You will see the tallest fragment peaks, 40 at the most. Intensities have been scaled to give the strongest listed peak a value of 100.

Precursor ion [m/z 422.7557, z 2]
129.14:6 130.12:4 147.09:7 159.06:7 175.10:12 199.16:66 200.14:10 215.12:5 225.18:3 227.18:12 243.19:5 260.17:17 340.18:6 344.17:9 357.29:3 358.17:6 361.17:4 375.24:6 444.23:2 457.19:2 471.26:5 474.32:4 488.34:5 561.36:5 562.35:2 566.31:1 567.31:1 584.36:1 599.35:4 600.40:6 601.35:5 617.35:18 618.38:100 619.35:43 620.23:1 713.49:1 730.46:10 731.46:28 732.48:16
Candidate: LLGSLWR - 0.99
PTMs: none
Chemical formula: C40H65N11O9
Error: +0.2 ppm
Intensity explained: 70%
Bonds covered: 6 of 6
From protein: RecQ-like DNA helicase BLM (Blm, O88700)
Protein's organism: Mus musculus
Residues the ladder does not order: none
Fragment annotation:
mz,ion
175.10,y1
361.17,y2
474.32,y3
561.36,y4
618.38,y5
731.46,y6
227.18,b2
344.17,y2-NH3
600.40,y5-H2O
713.49,y6-H2O
199.16,a2
159.06,immonium W
562.35,y4 13C
619.35,y5 13C
732.48,y6 13C

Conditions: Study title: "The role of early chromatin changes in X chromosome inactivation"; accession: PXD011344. Organism of origin: Mus musculus. Sample details: strain: TX1072 female embryonic stem cell line or derived clone; material: embryonic stem cell nuclear extract; extract: anti-FLAG immunoprecipitation, on-bead digest. Protease: trypsin. Instrument and fragmentation method: Orbitrap Fusion, HCD. The fragment scans are low resolution (about ±0.5 m/z).